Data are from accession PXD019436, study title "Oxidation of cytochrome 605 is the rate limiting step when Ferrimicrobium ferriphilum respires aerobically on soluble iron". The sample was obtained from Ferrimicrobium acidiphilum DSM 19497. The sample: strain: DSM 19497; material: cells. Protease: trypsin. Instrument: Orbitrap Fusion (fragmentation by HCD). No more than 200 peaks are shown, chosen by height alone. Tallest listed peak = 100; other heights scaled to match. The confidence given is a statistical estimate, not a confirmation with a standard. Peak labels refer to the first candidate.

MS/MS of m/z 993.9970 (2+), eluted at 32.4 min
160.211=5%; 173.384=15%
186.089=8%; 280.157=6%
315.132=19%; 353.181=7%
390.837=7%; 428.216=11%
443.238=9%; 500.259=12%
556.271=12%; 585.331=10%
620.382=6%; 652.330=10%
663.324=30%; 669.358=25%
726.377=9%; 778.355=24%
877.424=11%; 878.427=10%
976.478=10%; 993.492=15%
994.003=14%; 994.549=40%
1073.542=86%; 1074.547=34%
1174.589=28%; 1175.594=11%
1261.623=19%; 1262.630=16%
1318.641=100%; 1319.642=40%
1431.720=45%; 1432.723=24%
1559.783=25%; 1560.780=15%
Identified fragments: 443.238 y4, 500.259 y5, 663.324 y6, 778.355 y7, 877.424 y8, 976.478 y9, 1073.542 y10, 1174.589 y11, 1261.623 y12, 1318.641 y13, 1431.720 y14, 1559.783 y15, 186.089 b2, 315.132 b3, 428.216 b4, 556.271 b5, 669.358 b6, 726.377 b7, 652.330 b6-NH3, 994.003 precursor++, 878.427 y8 13C, 1074.547 y10 13C, 1175.594 y11 13C, 1262.630 y12 13C, 1319.642 y13 13C, 1432.723 y14 13C, 1560.780 y15 13C
First choice: ANELQLGSTPVVDYGPNGR (confidence 0.99)
Modified residues: none; Formula: C85H135N25O30; Bond coverage: 14 of 18; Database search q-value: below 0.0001; Protein match: Uncharacterized protein (FEAC_15850, A0A0D8FU46); Position in protein: 66-84; Observed mass: 1985.979 Da; Residues whose order the peaks leave open: A1-N2, P16-R19